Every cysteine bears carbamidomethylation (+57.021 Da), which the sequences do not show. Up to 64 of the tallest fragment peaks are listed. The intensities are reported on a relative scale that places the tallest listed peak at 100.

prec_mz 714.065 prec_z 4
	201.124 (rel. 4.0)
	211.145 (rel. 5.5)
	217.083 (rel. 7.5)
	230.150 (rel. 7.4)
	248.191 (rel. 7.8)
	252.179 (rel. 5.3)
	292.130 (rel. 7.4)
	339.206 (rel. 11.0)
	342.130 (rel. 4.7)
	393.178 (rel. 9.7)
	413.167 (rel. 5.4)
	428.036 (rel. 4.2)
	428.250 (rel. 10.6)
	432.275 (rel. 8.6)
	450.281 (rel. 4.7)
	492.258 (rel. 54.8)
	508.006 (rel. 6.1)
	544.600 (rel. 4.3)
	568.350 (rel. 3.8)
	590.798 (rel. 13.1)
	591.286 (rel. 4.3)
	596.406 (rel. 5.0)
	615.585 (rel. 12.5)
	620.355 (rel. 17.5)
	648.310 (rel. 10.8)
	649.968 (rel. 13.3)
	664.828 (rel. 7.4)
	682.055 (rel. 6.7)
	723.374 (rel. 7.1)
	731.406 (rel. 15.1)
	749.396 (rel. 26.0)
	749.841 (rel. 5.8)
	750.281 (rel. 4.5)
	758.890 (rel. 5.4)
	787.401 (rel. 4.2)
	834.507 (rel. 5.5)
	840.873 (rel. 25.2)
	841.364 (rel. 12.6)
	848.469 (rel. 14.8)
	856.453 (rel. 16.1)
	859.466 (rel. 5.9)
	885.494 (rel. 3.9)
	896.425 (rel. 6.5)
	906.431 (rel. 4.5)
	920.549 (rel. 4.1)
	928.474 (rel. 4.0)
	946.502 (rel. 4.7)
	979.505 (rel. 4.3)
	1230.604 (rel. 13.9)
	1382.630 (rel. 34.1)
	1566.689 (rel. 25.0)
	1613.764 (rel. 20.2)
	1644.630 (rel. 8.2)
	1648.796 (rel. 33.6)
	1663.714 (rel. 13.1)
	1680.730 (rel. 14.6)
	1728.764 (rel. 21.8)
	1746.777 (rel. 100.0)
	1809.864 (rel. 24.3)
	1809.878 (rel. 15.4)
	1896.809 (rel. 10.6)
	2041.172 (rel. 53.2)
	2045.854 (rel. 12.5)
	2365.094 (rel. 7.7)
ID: SGFTKPIQSENS[Phospho]DSDSNMVEKPYGR
How sure: moderate
Competing matches: SGFTKPIQSENSDS[Phospho]DSNMVEKPYGR (very low)
Protein match: Ankyrin repeat domain-containing protein 12 (ANKRD12, Q6UB98) | Protein positions: 4-28
Explained peaks (best match): [(492.258, "y4"), (1382.630, "y12"), (749.396, "y6"), (840.873, "y15-H3PO4++"), (1566.689, "y14-H3PO4"), (620.355, "y5"), (731.406, "b7"), (848.469, "y7"), (1680.730, "y15-H3PO4"), (590.798, "y10++"), (339.206, "int PIQ"), (648.310, "y11++"), (1896.809, "y17-H3PO4"), (393.178, "b4"), (292.130, "b3"), (859.466, "b8"), (946.502, "b9"), (979.505, "y8")]

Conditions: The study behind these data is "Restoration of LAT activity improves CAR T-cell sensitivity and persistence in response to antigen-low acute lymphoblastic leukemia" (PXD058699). Material from Homo sapiens was analysed. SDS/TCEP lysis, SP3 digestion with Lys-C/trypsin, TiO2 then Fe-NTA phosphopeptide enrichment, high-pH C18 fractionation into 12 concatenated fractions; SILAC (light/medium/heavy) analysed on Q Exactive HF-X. Proteolytic enzyme: trypsin. Measured on Q Exactive HF-X. Where isotope peaks gave a fragment's charge, it was converted to its singly charged m/z.